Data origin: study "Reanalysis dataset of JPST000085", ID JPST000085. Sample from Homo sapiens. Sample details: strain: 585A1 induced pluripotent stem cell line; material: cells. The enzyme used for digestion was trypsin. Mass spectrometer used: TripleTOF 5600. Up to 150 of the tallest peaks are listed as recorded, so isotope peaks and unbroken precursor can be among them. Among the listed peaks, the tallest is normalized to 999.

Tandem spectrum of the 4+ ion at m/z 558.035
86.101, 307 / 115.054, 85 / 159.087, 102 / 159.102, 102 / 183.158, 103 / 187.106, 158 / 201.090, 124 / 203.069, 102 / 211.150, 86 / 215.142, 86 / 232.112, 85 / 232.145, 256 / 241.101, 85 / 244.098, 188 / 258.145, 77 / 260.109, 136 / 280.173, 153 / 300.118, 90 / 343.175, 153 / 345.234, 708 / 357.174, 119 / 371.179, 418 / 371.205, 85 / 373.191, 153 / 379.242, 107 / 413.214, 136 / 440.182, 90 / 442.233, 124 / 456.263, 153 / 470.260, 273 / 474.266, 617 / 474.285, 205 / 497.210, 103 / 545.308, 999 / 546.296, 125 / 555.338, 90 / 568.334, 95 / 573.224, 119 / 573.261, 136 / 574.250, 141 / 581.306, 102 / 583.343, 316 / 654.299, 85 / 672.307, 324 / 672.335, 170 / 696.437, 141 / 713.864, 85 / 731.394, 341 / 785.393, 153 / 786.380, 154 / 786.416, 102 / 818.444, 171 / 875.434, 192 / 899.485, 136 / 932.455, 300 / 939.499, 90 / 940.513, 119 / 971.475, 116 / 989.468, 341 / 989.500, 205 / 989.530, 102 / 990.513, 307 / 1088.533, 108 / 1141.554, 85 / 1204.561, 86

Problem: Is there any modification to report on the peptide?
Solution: Yes, it bears carbamidomethylation on C5.

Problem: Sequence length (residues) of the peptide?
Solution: It has 21 residues.

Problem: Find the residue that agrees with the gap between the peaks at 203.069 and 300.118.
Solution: The separation is 97.049, consistent with proline (P) at residue mass 97.053.

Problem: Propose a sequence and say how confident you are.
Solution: {"SDPLC[Carbamidomethyl]VLLQDVGGGSWAELGR": "high"}

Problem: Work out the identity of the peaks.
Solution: 474.266 = y4, 545.308 = y5, 731.394 = y6, 875.434 = y8, 932.455 = y9, 989.468 = y10, 1088.533 = y11, 203.069 = b2, 300.118 = b3, 573.224 = b5, 672.307 = b6, 785.393 = b7, 1141.554 = b10, 456.263 = y4-H2O, 971.475 = y10-H2O, 713.864 = y14-H2O 2+, 654.299 = b6-H2O, 357.174 = internal-LQD, 373.191 = internal-LC[Carbamidomethyl]V, 470.260 = internal-LLQD

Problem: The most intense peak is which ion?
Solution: m/z 545.308 represents y5, namely the last 5 residues (AELGR), charge 1+.

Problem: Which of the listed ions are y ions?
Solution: y4, y5, y6, y8, y9, y10 and y11.

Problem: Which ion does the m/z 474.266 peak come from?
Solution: Assignment for m/z 474.266: y4, i.e. the last 4 residues (ELGR), charge 1+.